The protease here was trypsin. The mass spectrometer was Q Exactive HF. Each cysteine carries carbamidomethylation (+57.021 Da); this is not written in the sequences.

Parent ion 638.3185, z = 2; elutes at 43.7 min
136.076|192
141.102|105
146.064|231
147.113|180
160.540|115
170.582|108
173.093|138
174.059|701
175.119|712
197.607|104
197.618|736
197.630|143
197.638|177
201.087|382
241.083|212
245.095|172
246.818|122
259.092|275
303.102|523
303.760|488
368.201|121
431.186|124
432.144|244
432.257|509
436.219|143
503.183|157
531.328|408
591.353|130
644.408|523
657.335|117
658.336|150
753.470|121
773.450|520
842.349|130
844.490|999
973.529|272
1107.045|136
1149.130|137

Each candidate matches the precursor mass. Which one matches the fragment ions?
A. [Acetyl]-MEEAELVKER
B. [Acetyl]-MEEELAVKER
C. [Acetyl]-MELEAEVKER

[Acetyl]-MEEAELVKER, choice A. The b and y ions that match come to 11 for A, 8 for B and 6 for C.

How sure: very strong, 99%
Explained peaks: 146.064 = a1, 173.093 = internal EA-CO, 174.059 = b1, 175.119 = y1, 201.087 = internal EA, 241.083 = internal EE-H2O, 259.092 = internal EE, 303.102 = b2, 432.144 = b3, 432.257 = y3, 503.183 = b4, 531.328 = y4, 644.408 = y5, 773.450 = y6, 844.490 = y7, 973.529 = y8